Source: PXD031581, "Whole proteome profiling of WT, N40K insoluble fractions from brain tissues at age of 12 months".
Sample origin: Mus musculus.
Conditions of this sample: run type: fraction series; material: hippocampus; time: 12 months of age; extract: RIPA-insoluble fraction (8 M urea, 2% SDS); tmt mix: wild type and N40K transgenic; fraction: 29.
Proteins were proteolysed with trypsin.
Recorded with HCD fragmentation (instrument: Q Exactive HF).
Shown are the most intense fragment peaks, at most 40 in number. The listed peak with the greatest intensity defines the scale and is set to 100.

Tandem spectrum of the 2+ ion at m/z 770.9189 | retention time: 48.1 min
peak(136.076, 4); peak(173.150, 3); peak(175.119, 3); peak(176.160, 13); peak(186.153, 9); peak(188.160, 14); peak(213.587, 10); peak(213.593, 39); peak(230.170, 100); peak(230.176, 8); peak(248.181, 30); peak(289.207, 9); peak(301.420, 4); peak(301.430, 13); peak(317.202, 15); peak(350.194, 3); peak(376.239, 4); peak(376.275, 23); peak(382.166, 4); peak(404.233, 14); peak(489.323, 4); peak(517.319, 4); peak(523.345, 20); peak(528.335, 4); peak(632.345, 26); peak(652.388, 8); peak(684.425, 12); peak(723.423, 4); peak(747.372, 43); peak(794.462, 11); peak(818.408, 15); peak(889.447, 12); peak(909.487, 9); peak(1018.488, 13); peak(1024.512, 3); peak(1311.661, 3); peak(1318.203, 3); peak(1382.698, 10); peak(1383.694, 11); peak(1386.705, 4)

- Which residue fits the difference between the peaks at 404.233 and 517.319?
  Here the gap is 113.086, a match for leucine or isoleucine (L/I) with its residue mass of 113.084.

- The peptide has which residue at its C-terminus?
  Lysine, written K.

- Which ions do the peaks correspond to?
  [(376.275, "y1 +K[TMT6plex]"), (523.345, "y2 +F"), (652.388, "y3 +E"), (723.423, "y4 +A"), (794.462, "y5 +A"), (909.487, "y6 +D"), (1024.512, "y7 +N[Deamidated]"), (317.202, "b1 +[TMT6plex]-S"), (404.233, "b2 +S"), (517.319, "b3 +I"), (632.345, "b4 +N[Deamidated]"), (747.372, "b5 +D"), (818.408, "b6 +A"), (889.447, "b7 +A"), (1018.488, "b8 +E"), (289.207, "a1"), (376.239, "a2"), (489.323, "a3"), (230.170, "intact tag")]

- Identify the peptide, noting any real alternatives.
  {"[TMT6plex]-SSIN[Deamidated]DAAEFK[TMT6plex]": "high"}

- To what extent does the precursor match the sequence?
  Error +3.0 ppm vs. calculated m/z 770.9166.

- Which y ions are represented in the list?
  y1, y2, y3, y4, y5, y6 and y7.

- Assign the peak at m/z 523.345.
  The peak at m/z 523.345 belongs to y2, i.e. the last 2 residues (FK), charge 1+.